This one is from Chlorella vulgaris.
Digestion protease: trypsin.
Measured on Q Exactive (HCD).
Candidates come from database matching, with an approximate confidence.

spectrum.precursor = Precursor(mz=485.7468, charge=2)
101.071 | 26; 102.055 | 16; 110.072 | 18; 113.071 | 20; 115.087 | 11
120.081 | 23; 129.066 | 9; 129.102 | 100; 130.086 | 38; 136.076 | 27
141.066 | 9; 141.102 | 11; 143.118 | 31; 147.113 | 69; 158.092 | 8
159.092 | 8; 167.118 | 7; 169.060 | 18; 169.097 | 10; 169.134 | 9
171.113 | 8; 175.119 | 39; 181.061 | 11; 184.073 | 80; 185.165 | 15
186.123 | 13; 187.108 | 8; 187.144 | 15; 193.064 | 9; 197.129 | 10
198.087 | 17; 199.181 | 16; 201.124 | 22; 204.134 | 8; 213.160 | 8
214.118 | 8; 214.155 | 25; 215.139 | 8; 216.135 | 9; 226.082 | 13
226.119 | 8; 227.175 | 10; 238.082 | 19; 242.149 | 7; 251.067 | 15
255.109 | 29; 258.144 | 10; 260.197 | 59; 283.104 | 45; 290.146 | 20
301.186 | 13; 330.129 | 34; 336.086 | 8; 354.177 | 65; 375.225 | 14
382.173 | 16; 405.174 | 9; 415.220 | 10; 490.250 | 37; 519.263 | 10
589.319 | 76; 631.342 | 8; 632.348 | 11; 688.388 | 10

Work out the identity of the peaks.
101.071: Q immonium; 129.102: y1-H2O; 130.086: y1-NH3; 141.066: a2; 147.113: y1; 169.060: b2; 198.087: a3; 214.118: int GGV; 226.082: b3; 255.109: a4; 260.197: y2; 283.104: b4; 330.129: int VDD; 354.177: a5; 375.225: y3; 382.173: b5; 490.250: y4; 589.319: y5; 688.388: y6

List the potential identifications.
(pyro)-QGGGVVDDIK (confidence 99%)

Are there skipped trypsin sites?
No missed cleavages.

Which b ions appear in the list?
b2, b3, b4 and b5.